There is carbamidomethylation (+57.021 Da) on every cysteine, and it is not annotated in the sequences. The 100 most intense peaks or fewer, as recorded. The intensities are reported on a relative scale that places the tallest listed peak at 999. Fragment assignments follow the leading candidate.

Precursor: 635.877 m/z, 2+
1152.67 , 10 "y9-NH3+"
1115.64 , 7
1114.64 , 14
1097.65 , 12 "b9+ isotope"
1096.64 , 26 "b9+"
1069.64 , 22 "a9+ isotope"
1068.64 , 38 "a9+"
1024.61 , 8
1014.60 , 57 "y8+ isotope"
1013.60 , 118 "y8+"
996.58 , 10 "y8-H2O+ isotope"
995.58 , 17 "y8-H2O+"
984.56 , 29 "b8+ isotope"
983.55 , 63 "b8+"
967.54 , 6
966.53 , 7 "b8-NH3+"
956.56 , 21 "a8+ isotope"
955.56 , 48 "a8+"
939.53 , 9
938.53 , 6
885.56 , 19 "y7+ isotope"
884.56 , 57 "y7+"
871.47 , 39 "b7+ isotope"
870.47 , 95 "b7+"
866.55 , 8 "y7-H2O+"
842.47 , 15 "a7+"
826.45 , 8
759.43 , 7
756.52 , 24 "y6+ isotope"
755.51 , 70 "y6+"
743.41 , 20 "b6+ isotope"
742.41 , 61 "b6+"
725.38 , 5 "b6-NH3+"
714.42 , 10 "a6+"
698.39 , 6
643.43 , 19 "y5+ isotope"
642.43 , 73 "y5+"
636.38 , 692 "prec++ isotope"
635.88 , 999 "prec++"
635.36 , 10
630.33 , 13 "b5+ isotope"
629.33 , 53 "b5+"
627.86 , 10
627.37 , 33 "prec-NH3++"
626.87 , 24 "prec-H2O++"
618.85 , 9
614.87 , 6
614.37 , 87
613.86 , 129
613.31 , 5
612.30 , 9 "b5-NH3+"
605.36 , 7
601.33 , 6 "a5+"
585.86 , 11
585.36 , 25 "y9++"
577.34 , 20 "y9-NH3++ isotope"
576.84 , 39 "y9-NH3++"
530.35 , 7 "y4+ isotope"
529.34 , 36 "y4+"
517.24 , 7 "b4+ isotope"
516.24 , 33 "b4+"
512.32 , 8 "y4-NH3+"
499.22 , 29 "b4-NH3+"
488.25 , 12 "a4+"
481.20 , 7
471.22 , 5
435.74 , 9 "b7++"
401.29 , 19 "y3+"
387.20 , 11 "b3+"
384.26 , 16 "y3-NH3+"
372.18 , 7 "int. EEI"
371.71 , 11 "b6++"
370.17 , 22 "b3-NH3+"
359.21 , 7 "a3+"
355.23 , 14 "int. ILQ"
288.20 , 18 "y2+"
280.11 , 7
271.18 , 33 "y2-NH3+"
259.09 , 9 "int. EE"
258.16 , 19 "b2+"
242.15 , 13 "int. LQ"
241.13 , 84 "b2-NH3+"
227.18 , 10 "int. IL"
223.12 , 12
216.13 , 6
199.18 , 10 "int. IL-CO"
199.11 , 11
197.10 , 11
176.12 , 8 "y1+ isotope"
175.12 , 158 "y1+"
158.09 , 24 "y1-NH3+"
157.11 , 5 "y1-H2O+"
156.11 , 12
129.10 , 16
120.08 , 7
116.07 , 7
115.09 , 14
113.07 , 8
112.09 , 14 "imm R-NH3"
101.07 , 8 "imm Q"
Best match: TREEILQLLR
Confidence in the match: 99%
Formula: C55H99N17O17; Intensity explained: 88%; Bond coverage: 9 of 9; Measured neutral mass: 1269.739 Da; Residues the ladder does not order: none

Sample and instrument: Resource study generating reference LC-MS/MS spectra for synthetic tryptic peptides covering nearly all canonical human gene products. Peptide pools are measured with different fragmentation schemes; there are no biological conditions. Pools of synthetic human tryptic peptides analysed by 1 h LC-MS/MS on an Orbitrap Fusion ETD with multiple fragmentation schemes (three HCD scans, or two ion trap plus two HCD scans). Conditions of this sample: run type: standard. Fragmentation by HCD. The sample consists of synthetic peptides.